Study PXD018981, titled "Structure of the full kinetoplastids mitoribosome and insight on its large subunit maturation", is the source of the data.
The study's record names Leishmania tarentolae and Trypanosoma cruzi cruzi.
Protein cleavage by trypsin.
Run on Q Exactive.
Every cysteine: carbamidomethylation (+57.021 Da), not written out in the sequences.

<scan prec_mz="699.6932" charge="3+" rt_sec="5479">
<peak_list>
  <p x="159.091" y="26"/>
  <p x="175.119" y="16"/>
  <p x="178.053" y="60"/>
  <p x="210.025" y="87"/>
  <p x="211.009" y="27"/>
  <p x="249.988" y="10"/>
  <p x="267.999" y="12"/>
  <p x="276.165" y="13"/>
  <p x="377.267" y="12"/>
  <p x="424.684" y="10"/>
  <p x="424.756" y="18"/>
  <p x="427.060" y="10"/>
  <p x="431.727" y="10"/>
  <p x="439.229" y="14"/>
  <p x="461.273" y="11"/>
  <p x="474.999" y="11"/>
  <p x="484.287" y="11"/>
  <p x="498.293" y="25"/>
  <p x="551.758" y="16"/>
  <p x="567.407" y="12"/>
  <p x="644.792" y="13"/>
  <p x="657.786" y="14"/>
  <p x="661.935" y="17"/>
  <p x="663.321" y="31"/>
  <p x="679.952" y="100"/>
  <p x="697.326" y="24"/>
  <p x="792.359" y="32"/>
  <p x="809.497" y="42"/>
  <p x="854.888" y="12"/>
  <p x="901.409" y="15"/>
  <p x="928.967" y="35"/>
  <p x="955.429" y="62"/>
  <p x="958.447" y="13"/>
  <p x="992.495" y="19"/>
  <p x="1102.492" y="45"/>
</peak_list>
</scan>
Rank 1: IQSRPVKWFYESHYTR, 99%
Modifications: none
Monoisotopic mass: 2096.0592 Da
Precursor neutral mass: 2096.058 Da
Residues the ladder does not order: Q2-K7, S12-H13
Marked peaks: 175.119 (y1 +R), 276.165 (y2 +T), 439.229 (y3 +Y), 663.321 (y5 +SH), 792.359 (y6 +E), 955.429 (y7 +Y), 1102.492 (y8 +F), 551.758 (y8²⁺), 644.792 (y9²⁺ +W), 992.495 (y15²⁺), 809.497 (b7), 498.293 (b8²⁺ +W), 159.091 (Imm-W)